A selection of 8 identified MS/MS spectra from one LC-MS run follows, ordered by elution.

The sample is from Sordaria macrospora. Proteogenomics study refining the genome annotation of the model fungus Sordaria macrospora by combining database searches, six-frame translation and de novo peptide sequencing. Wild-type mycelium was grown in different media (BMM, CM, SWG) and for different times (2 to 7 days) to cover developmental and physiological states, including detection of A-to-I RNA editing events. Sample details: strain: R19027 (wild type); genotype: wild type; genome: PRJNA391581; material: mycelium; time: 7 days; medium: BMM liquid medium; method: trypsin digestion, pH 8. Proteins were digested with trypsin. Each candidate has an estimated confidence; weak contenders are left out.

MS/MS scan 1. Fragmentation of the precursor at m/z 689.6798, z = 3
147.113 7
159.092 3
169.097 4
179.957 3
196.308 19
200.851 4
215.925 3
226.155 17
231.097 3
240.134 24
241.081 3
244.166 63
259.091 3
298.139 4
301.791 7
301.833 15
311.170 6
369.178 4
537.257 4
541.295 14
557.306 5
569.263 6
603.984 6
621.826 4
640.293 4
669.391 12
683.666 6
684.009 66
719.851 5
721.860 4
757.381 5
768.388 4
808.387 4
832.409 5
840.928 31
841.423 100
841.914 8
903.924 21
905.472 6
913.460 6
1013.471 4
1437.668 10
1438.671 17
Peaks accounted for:
* 147.113 = y1 +K
* 244.166 = y2 +P
* 541.295 = y5 +PAE
* 669.391 = y6 +K
* 913.460 = y8 +ED
* 840.928 = y16^2
* 259.091 = b2 +EE
* 226.155 = y2-H2O
* 832.409 = y16-NH3^2
* 241.081 = b2-H2O
* 369.178 = b3-H2O
* 537.257 = b5-H2O
* 808.387 = b8-H2O
* 903.924 = b17-NH3^2
* 231.097 = a2
* 683.666 = prec-H2O^3
* 684.009 = prec-NH3^3
* 169.097 = int PA
* 240.134 = int PAA
* 298.139 = int PAE
* 311.170 = int PAAA
Plausible peptides: {"EEKPAAAEEAKEDKPAEPK": "90%"}
Mass error: +0.4 ppm

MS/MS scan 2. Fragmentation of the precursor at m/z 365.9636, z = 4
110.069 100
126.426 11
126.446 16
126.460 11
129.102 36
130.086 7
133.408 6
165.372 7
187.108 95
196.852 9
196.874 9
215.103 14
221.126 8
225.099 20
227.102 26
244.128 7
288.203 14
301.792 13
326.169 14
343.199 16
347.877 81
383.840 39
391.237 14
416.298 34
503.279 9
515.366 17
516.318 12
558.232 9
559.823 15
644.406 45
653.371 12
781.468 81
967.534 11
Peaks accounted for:
* 416.298 = y3 +LRK
* 515.366 = y4 +V
* 644.406 = y5 +E
* 781.468 = y6 +H
* 391.237 = y6^2
* 503.279 = y8^2 +SH
* 559.823 = y9^2 +L
* 244.128 = b2 +KD
* 343.199 = b3 +V
* 129.102 = y1-H2O
* 130.086 = y1-NH3
* 227.102 = b2-NH3
* 326.169 = b3-NH3
* 187.108 = int DV-CO
* 215.103 = int DV
* 225.099 = int SH
* 110.069 = H immonium
Plausible peptides: {"KDVLSHHEVLRK": "99%"}
Mass error: -0.4 ppm

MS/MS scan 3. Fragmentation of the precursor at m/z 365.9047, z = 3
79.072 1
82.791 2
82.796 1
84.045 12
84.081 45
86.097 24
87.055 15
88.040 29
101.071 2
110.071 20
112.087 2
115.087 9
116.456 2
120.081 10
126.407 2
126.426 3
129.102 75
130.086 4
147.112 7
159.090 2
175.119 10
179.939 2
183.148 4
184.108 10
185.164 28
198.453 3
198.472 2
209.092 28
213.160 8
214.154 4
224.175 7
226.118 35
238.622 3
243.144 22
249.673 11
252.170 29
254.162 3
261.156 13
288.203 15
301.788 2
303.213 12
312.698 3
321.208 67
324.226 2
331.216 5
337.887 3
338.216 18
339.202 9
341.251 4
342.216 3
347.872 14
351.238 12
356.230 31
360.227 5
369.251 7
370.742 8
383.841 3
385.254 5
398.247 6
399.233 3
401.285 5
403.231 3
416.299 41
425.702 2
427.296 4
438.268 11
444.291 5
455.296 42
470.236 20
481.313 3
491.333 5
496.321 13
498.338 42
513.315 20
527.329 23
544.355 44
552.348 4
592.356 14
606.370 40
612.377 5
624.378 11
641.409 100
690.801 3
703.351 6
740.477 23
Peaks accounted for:
* 147.112 = y1 +K
* 303.213 = y2 +R
* 416.299 = y3 +L
* 544.355 = y4 +Q
* 641.409 = y5 +P
* 321.208 = y5^2
* 740.477 = y6 +V
* 370.742 = y6^2
* 491.333 = y8^2 +KL
* 243.144 = b2 +NK
* 356.230 = b3 +L
* 455.296 = b4 +V
* 552.348 = b5 +P
* 129.102 = y1-H2O
* 130.086 = y1-NH3
* 527.329 = y4-NH3
* 624.378 = y5-NH3
* 312.698 = y5-NH3^2
* 226.118 = b2-NH3
* 338.216 = b3-H2O
* 339.202 = b3-NH3
* 438.268 = b4-NH3
* 87.055 = a1
* 360.227 = prec-NH3^3
* 185.164 = int LV-CO
* 213.160 = int LV
* 398.247 = int QLR
* 84.045 = Q-NH3 immonium
* 84.081 = K-NH3 immonium
* 86.097 = L/I immonium
* 101.071 = Q immonium
* 112.087 = R-NH3 immonium
Plausible peptides: {"NKLVPQLRK": "99%"}
Mass error: -0.1 ppm

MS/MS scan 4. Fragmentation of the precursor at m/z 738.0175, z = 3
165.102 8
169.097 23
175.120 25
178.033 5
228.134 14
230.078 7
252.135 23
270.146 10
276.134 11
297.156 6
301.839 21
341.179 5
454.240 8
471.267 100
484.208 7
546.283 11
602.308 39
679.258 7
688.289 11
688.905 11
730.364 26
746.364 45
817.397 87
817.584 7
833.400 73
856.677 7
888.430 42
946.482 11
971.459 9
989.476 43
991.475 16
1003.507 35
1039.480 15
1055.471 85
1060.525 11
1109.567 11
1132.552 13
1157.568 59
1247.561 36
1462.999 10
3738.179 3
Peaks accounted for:
* 175.120 = y1 +R
* 471.267 = y4 +PAQ
* 602.308 = y5 +M
* 730.364 = y6 +Q
* 817.397 = y7 +S
* 888.430 = y8 +A
* 989.476 = y9 +T
* 1060.525 = y10 +A
* 1157.568 = y11 +P
* 276.134 = b2 +FQ
* 688.289 = b5 +QM[Oxidation]H
* 1055.471 = b9
* 454.240 = y4-NH3
* 971.459 = y9-H2O
* 484.208 = b8-NH3^2
* 991.475 = b9-CH4SO
* 169.097 = int AP
* 252.135 = int PAT-H2O
* 270.146 = int PAT
* 297.156 = int PQA
* 341.179 = int APAT
Plausible peptides: {"FQQM[Oxidation]HPQAAPATASQMPAQR": "99%"}
Mass error: -0.3 ppm
Likely also present: INDEGLSAEEAQAK, 2+, precursor 737.85. Ions: b2 228.134, y7 746.364, y8 833.400, y9 946.482, y10 1003.507, y11 1132.552

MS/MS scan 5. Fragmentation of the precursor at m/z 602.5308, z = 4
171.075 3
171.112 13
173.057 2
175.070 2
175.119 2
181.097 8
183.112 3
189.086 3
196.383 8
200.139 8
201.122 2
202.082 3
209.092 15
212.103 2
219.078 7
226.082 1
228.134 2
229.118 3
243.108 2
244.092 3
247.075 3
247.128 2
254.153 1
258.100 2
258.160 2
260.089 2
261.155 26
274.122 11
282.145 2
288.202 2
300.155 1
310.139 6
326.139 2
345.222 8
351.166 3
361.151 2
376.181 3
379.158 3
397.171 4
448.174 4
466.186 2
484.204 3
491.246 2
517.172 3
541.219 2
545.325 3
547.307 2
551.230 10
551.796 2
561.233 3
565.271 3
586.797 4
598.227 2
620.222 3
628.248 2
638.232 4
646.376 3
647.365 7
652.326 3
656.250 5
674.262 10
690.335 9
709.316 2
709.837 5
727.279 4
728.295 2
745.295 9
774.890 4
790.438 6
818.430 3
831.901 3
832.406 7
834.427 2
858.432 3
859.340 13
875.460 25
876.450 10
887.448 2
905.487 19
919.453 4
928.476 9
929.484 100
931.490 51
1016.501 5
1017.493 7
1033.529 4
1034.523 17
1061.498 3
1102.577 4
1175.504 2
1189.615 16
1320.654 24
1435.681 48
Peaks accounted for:
* 261.155 = y2 +NK
* 376.181 = y3 +D
* 690.335 = y6 +GEK
* 818.430 = y7 +K
* 875.460 = y8 +G
* 1102.577 = y10 +NI
* 551.796 = y10^2
* 1189.615 = y11 +S
* 1320.654 = y12 +M
* 1435.681 = y13 +D
* 774.890 = y14^2 +I
* 831.901 = y15^2 +N
* 674.262 = b7
* 745.295 = b8 +A
* 859.340 = b9 +N
* 858.432 = y8-NH3
* 586.797 = y11-NH3^2
* 652.326 = y12-NH3^2
* 709.837 = y13-NH3^2
* 209.092 = b2-H2O
* 310.139 = b3-H2O
* 397.171 = b4-H2O
* 484.204 = b5-H2O
* 656.250 = b7-H2O
* 727.279 = b8-H2O
* 300.155 = a3
* 243.108 = int GAN
* 244.092 = int DGA
* 260.089 = int SDG
Plausible peptides: {"EPTSSDGANIDMSNIGKGEKDNK": "99%"}
Mass error: -1.2 ppm

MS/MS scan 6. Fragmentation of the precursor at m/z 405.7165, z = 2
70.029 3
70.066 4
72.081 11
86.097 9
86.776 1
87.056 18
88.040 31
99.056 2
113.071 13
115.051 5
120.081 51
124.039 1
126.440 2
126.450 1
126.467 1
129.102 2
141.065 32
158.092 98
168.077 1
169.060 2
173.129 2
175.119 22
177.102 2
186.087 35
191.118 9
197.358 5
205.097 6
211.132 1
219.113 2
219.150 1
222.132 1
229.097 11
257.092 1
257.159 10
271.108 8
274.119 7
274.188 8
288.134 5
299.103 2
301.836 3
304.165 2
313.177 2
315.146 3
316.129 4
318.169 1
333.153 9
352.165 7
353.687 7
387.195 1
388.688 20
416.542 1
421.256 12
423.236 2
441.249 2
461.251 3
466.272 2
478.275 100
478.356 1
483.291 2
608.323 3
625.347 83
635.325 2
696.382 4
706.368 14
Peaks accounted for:
* 175.119 = y1 +R
* 274.188 = y2 +V
* 421.256 = y3 +F
* 478.275 = y4 +G
* 625.347 = y5 +F
* 313.177 = y5^2
* 696.382 = y6 +A
* 186.087 = b2 +NA
* 333.153 = b3 +F
* 257.159 = y2-NH3
* 461.251 = y4-NH3
* 608.323 = y5-NH3
* 168.077 = b2-H2O
* 169.060 = b2-NH3
* 315.146 = b3-H2O
* 316.129 = b3-NH3
* 87.056 = a1
* 158.092 = a2
* 177.102 = int FG-CO
* 191.118 = int AF-CO
* 205.097 = int FG
* 219.113 = int AF
* 304.165 = int GFV
* 352.165 = int FGF
* 72.081 = V immonium
* 120.081 = F immonium
Plausible peptides: {"NAFGFVR": "99%"}
Mass error: +0.0 ppm

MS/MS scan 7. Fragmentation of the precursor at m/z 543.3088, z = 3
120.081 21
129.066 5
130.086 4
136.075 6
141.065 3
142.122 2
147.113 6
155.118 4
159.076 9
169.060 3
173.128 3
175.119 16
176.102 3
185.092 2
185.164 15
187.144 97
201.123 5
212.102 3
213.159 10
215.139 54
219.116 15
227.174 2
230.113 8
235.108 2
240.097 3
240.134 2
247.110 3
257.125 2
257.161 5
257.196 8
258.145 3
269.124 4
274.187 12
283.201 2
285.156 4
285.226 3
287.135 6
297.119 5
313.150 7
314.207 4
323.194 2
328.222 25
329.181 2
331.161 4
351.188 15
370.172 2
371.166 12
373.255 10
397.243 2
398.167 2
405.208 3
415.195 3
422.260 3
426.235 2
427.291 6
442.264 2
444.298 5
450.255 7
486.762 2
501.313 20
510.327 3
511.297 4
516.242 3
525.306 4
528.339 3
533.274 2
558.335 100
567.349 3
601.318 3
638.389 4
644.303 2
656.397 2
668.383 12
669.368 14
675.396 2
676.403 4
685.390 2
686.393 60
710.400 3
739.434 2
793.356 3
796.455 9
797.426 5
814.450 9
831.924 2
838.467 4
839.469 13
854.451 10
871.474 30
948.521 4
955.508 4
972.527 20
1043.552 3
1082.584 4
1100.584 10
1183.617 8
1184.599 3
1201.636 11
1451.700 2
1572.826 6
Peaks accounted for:
* 175.119 = y1 +R
* 274.187 = y2 +V
* 373.255 = y3 +V
* 501.313 = y5 +GA
* 558.335 = y6 +G
* 686.393 = y7 +Q
* 814.450 = y8 +Q
* 871.474 = y9 +G
* 972.527 = y10 +T
* 486.762 = y10^2
* 1043.552 = y11 +A
* 1100.584 = y12 +G
* 1201.636 = y13 +T
* 601.318 = y13^2
* 215.139 = b2 +TI
* 328.222 = b3 +L
* 427.291 = b4 +V
* 528.339 = b5 +T
* 656.397 = b7 +GA
* 257.161 = y2-NH3
* 669.368 = y7-NH3
* 797.426 = y8-NH3
* 854.451 = y9-NH3
* 1183.617 = y13-H2O
* 1184.599 = y13-NH3
* 510.327 = b5-H2O
* 567.349 = b6-H2O
* 638.389 = b7-H2O
* 739.434 = b8-H2O
* 796.455 = b9-H2O
* 187.144 = a2
* 129.066 = int GA
* 141.065 = int TG-H2O
* 159.076 = int TG
* 173.128 = int VT-CO
* 185.164 = int LV-CO
* 201.123 = int VT
* 212.102 = int TGA-H2O
* 213.159 = int LV
* 227.174 = int IL
* 230.113 = int TGA
* 240.134 = int VTG-H2O
* 257.125 = int QQ
* 258.145 = int VTG
* 269.124 = int TGQ-H2O
* 285.156 = int GGAV
* 287.135 = int TGQ
* 314.207 = int LVT
* 329.181 = int VTGA
* 331.161 = int TGAT
* 371.166 = int GQQG
* 415.195 = int TGQQ
Plausible peptides: {"TILVTGATGQQGGAVVR": "99%"}
Mass error: -0.5 ppm

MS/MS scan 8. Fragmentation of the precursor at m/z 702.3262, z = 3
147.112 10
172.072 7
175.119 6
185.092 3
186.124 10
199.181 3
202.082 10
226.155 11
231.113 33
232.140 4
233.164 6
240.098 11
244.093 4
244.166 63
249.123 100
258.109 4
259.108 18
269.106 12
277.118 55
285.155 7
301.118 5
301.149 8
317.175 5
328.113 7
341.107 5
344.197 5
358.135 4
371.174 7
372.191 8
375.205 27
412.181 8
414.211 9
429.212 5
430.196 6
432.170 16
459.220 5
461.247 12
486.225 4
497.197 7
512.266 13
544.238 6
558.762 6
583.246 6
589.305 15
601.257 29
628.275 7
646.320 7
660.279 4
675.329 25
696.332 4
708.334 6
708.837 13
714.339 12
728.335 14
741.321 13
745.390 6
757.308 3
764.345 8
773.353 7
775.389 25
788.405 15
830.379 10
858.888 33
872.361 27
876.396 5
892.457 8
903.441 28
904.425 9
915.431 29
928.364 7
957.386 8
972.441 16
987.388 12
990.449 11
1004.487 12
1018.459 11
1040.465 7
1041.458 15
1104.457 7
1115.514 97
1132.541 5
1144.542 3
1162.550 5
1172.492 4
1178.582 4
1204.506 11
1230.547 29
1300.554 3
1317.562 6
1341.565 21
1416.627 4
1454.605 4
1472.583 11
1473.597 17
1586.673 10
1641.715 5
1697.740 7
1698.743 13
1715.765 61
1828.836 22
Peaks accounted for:
* 147.112 = y1 +K
* 244.166 = y2 +P
* 375.205 = y3 +M
* 512.266 = y4 +H
* 675.329 = y5 +Y
* 788.405 = y6 +I
* 903.441 = y7 +D
* 1018.459 = y8 +D
* 1115.514 = y9 +P
* 1230.547 = y10 +D
* 708.334 = y12^2 +GK
* 1715.765 = y15 +GNE
* 1828.836 = y16 +I
* 277.118 = b2 +EF
* 990.449 = b9
* 1317.562 = b12 +PDD
* 226.155 = y2-H2O
* 764.345 = y13-NH3^2
* 1641.715 = y14-NH3
* 1697.740 = y15-H2O
* 1698.743 = y15-NH3
* 259.108 = b2-H2O
* 372.191 = b3-H2O
* 429.212 = b4-H2O
* 544.238 = b5-NH3
* 972.441 = b9-H2O
* 249.123 = a2
* 696.332 = prec-H2O^3
* 172.072 = int GN
* 186.124 = int GK
* 244.093 = int NE
* 269.106 = int HM
* 285.155 = int IGN
* 301.149 = int GKD
* 328.113 = int DPD
* 358.135 = int GNEG
* 414.211 = int IYH
* 432.170 = int YHM
* 741.321 = int PDDIYH
Plausible peptides: {"EFIGNEGKDPDDIYHMPK": "99%"}
Mass error: -0.2 ppm
Likely also present: LLTGQFVGNAGTAR, 2+, precursor 702.88. Ions: y1 175.119, y6 589.305, y8 745.390, y9 892.457, y12 1178.582